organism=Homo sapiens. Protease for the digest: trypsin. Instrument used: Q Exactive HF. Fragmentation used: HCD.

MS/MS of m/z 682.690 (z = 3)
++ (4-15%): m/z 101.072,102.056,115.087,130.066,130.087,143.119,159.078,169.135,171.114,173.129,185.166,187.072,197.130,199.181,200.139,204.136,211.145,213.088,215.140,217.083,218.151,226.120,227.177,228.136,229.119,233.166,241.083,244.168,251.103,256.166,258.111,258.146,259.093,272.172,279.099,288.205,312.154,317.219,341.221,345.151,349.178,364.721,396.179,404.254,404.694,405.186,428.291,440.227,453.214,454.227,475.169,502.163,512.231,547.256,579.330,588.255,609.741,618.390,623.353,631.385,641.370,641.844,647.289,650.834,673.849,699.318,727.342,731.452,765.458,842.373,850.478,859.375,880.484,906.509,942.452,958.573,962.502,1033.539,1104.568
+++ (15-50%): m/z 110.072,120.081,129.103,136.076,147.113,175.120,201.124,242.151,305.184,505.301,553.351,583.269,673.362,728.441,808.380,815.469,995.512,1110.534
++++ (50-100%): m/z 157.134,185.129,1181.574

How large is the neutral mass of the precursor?
2045.048 Da; that is (m/z − 1.00728) times 3.

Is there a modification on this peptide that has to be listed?
Yes. Modification entry: oxidation on M12.

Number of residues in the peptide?
The peptide has 21 residues.

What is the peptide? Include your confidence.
{"GAILSEEELAAM[+15.9949]SPTAAAVAK": "99%"}

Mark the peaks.
147.113 y1
218.151 y2
317.219 y3
631.385 y7
728.441 y8
364.721 y8(2+)
815.469 y9
962.502 y10
1033.539 y11
1104.568 y12
673.849 y14(2+)
242.151 b3
129.103 y1-H2O
130.087 y1-NH3
200.139 y2-H2O
201.124 y2-NH3
995.512 b10-H2O
101.072 a2
102.056 immonium E
Probably mixed in: ALADDDFLTVTGK [z=2] - b2 185.129, y2 204.136, b3 256.166, y3 305.184, y4 404.254, y5 505.301, y7 765.458, y8 880.484, y10 1110.534, y11 1181.574